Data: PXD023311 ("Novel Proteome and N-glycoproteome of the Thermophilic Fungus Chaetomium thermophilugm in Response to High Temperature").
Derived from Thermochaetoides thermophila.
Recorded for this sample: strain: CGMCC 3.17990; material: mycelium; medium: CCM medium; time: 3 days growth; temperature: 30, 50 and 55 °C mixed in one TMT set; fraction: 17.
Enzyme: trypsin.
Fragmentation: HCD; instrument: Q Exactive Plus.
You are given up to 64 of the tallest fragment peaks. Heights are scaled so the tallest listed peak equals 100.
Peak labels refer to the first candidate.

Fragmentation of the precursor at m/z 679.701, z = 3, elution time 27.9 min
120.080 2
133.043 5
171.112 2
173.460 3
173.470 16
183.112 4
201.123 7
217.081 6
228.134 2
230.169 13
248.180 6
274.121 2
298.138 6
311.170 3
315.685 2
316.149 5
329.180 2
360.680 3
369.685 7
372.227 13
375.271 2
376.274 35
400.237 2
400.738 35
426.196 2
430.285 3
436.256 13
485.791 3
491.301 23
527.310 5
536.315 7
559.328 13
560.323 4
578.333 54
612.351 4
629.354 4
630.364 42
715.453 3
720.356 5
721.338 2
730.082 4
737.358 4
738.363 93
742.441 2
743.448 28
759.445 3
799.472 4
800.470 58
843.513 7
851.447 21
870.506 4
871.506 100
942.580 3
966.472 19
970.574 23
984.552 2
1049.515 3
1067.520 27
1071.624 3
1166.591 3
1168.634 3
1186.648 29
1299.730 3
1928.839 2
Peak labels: 376.274: y1 +K[TMT6plex]; 491.301: y2 +D; 578.333: y3 +S; 738.363: y4 +C[Carbamidomethyl]; 369.685: y4(2+); 851.447: y5 +I; 966.472: y6 +D; 1067.520: y7 +T; 1166.591: y8 +V; 430.285: b2 +[TMT6plex]-SL; 559.328: b3 +E; 630.364: b4 +A; 743.448: b5 +L; 800.470: b6 +G; 871.506: b7 +A; 970.574: b8 +V; 1071.624: b9 +T; 1186.648: b10 +D; 1299.730: b11 +I; 560.323: y3-H2O; 720.356: y4-H2O; 721.338: y4-NH3; 360.680: y4-H2O(2+); 1049.515: y7-H2O; 612.351: b4-H2O; 1168.634: b10-H2O; 715.453: a5; 843.513: a7; 942.580: a8; 171.112: int LG; 183.112: int VT-H2O; 201.123: int VT; 217.081: int TD; 228.134: int GAV; 274.121: int IC[Carbamidomethyl]; 298.138: int VTD-H2O; 316.149: int VTD; 329.180: int GAVT; 133.043: Imm-C(cam); 230.169: cleaved tag
Possible identities:
  [TMT6plex]-SLEALGAVTDIC[Carbamidomethyl]SDK[TMT6plex] (99%)
Chemical formula: C81[13C]8H151N19[15N]2O30S | Calculated monoisotopic mass: 2036.0866 Da | Share of listed intensity explained: 83% | Backbone bonds with an ion: 13 of 14 | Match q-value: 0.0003 | Residues the ladder does not order: S1-L2